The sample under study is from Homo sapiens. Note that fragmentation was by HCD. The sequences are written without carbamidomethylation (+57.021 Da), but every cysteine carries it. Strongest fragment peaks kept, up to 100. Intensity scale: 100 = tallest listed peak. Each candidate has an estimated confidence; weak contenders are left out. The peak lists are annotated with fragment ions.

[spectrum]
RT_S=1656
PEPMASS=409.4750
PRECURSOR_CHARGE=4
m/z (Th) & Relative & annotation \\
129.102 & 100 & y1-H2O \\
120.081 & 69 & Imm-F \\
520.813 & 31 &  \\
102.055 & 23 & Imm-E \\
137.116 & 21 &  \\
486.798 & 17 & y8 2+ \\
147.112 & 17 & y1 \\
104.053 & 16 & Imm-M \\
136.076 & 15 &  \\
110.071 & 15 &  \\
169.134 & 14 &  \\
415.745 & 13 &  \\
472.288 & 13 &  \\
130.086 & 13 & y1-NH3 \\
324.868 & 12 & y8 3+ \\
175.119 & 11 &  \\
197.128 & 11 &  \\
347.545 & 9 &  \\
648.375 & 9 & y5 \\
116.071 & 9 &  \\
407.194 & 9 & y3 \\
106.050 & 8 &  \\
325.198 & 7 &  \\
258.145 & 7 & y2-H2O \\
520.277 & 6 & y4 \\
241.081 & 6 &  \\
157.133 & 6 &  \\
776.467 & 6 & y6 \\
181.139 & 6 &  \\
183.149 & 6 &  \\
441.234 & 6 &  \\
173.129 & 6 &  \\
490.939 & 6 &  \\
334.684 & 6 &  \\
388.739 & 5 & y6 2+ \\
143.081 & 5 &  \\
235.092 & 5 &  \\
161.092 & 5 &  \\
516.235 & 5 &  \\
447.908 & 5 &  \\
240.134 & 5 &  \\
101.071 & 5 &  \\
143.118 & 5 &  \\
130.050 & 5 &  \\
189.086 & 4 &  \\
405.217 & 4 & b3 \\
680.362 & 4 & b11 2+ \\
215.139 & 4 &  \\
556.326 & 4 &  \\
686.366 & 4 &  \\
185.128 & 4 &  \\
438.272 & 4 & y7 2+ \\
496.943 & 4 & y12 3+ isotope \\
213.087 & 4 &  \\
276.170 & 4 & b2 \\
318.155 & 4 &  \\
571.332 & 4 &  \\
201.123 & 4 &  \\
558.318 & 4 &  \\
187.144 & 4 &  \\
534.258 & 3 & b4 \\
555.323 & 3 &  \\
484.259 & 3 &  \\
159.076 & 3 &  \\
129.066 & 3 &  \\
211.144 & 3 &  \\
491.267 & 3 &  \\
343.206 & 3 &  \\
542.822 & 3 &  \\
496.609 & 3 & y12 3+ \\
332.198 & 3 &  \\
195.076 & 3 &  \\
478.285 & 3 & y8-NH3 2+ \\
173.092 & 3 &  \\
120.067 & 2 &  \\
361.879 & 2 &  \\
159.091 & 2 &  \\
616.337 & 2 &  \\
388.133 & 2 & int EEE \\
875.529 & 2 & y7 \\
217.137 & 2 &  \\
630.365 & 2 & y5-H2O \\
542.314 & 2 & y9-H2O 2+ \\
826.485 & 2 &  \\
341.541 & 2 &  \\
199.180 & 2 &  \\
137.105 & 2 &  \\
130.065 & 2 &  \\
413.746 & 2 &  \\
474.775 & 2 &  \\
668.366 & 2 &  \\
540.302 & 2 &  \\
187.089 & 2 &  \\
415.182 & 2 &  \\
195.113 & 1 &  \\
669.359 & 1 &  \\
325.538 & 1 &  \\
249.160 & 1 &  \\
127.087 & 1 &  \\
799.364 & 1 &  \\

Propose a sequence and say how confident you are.
FKEEEPVKKIMEK [confident]

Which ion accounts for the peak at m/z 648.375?
Peak m/z 648.375 -> y5: the last 5 residues (KIMEK), charge 1+.

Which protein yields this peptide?
Heterogeneous nuclear ribonucleoprotein D0 (HNRNPD, Q14103), residues 230 to 242.

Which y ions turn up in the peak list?
y1, y3, y4, y5, y6, y7, y8 and y12.